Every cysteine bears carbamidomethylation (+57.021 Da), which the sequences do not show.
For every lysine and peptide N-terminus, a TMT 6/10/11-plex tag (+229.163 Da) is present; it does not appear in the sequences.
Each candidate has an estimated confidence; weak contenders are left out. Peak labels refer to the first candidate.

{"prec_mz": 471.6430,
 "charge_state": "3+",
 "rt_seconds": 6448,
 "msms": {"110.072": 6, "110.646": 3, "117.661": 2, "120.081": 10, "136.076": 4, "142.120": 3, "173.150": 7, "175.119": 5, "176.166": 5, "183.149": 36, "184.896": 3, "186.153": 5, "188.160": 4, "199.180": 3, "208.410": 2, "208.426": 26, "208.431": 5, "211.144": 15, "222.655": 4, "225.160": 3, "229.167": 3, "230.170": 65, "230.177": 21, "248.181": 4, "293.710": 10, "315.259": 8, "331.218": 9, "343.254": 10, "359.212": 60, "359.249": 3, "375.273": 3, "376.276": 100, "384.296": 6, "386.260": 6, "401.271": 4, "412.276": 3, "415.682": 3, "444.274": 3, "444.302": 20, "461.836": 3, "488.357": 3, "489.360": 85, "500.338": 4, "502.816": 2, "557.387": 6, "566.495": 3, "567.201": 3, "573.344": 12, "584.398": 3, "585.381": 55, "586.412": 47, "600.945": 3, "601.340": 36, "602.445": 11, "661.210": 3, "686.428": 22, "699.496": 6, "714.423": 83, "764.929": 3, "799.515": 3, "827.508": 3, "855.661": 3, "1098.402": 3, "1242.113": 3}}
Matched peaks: 376.276 (y_1), 489.360 (y_2), 714.423 (b_4), 230.170 (tag ion), 359.212 (b_1), 585.381 (b_3), 586.412 (y_3), 183.149 (int LP-28), 686.428 (a_4), 444.302 (a_2), 211.144 (int LP), 293.710 (y_3^2), 331.218 (a_1), 557.387 (a_3), 699.496 (y_4), 359.249 (y_1-17), 799.515 (a_5), 827.508 (b_5)
Proposed peptide: EIIELPLK 0.98
Modified residues: only the fixed ones; Monoisotopic mass: 1411.9056 Da; Precursor error: +1.1 ppm; Share of listed intensity explained: 70%; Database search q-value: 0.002; Species: Homo sapiens; Observed mass: 1411.907 Da; Order not shown by the fragments: none

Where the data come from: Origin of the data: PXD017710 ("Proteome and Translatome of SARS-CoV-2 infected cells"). organism=Homo sapiens. Human cells were infected with SARS-CoV-2 and their proteome and translatome were profiled at 2, 6, 10 and 24 hours after infection. Samples were multiplexed with TMT labelling, with a bridge channel of control sample, and the pooled multiplex was fractionated by high-pH reversed-phase chromatography. Conditions of this sample: run type: fraction series; material: cells; fraction: 5. Proteolysis was carried out with trypsin. MS instrument: Q Exactive HF | fragmentation: HCD.